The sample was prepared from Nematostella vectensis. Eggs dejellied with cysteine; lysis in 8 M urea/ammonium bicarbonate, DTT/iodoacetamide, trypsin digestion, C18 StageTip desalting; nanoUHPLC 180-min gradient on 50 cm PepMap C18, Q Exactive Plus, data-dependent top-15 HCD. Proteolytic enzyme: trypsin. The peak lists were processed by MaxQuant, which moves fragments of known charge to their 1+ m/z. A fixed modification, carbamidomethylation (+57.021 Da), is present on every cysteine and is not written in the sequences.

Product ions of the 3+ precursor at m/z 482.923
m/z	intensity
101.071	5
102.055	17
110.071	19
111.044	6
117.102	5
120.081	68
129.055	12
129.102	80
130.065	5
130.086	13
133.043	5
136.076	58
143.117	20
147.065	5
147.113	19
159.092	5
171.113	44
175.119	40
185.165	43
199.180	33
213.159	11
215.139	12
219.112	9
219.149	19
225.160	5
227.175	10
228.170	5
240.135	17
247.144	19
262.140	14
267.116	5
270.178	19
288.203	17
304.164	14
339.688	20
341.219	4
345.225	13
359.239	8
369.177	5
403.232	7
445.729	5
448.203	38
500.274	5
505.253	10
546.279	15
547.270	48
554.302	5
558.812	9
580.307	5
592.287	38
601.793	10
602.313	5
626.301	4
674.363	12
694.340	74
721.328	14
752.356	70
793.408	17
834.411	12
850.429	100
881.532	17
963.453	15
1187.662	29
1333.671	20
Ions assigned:
immonium E 102.055
immonium C(cam) 133.043
y1 175.119
a2 199.180
b2 227.175
y2 288.203
y3 345.225
y4 505.253
y9++ 546.279
y5 592.287
y10-H2O++ 601.793
y6 721.328
y7 834.411
y8 963.453
y11 1333.671
First choice: LLEKELESCGIR
Confidence in the match: 0.90
Other contenders: nothing close
Formula: C61H107N17O21S
Monoisotopic mass: 1445.7548 Da
Cleavages seen: 11 of 11
Measured neutral mass: 1445.747 Da
Order taken from the database: none